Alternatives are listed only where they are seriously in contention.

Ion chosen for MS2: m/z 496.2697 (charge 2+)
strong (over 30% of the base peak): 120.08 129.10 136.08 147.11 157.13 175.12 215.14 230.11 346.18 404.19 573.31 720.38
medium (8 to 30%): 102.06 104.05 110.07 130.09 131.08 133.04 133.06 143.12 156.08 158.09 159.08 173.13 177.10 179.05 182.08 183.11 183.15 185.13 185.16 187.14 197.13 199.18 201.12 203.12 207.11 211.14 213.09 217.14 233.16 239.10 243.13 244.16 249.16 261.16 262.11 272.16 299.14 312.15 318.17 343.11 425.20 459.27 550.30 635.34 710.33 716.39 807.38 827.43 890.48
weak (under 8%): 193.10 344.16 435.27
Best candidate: TGIFNLGNR
Certainty: 99%
Alternatives: none close
Mods: none; Molecular formula: C43H70N14O13; Monoisotopic mass: 990.5247 Da; Mass error: +0.2 ppm; Order taken from the database: G7-N8
Peak identities:
F immonium: 120.08
y6: 720.38
y5: 573.31
y1: 175.12
y3: 346.18
b2: 159.08
y4: 459.27
b3: 272.16
a3: 244.16
a2: 131.08
y8: 890.48
y1-NH3: 158.09

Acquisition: Sample source (organism): Arabidopsis thaliana. Sample details: material: anthers; time: flower stage 12-15; genotype: QQS overexpression (35S:QQS-Flag); extract: anti-FLAG immunoprecipitation. Digest: trypsin. Fragmentation: HCD; instrument: LTQ.